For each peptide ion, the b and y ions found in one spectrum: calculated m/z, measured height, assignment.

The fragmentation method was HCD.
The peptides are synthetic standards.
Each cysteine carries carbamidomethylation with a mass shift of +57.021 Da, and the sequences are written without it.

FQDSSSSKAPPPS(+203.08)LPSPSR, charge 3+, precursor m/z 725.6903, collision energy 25
272.148 | 170 <y5(2+)>
276.134 | 500 <b2>
328.690 | 50 <y6(2+)>
359.204 | 20 <y3>
391.161 | 160 <b3>
469.714 | 20 <b9(2+)>
478.193 | 60 <b4>
543.289 | 729 <y5>
565.225 | 30 <b5>
566.767 | 180 <b11(2+)>
570.798 | 90 <y9(2+)>
619.325 | 509 <y10(2+)>
656.373 | 80 <y6>
760.349 | 30 <b13(2+)>
762.407 | 30 <y13(2+)>
805.923 | 30 <y14(2+)>
849.439 | 719 <y15(2+)>
867.384 | 180 <b8>
892.955 | 110 <y16(2+)>
938.421 | 999 <b9>
946.484 | 20 <y7>
950.468 | 500 <y17(2+)>
1043.537 | 150 <y8>
1140.589 | 120 <y9>
1237.642 | 120 <y10>

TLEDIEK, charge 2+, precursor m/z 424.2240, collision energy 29
147.113 | 180 <y1>
215.139 | 280 <b2>
276.155 | 140 <y2>
373.700 | 20 <y6(2+)>
389.239 | 140 <y3>
459.209 | 20 <b4>
504.266 | 180 <y4>
633.309 | 999 <y5>
746.393 | 210 <y6>

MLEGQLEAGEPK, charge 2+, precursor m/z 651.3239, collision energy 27
147.113 | 20 <y1>
244.166 | 340 <y2>
245.132 | 559 <b2>
373.208 | 20 <y3>
374.174 | 150 <b3>
430.230 | 110 <y4>
431.196 | 20 <b4>
501.267 | 200 <y5>
529.262 | 50 <y10(2+)>
559.254 | 60 <b5>
585.804 | 120 <y11(2+)>
630.309 | 270 <y6>
672.339 | 50 <b6>
743.393 | 340 <y7>
801.381 | 20 <b7>
871.452 | 100 <y8>
928.473 | 669 <y9>
1057.516 | 999 <y10>
1170.600 | 140 <y11>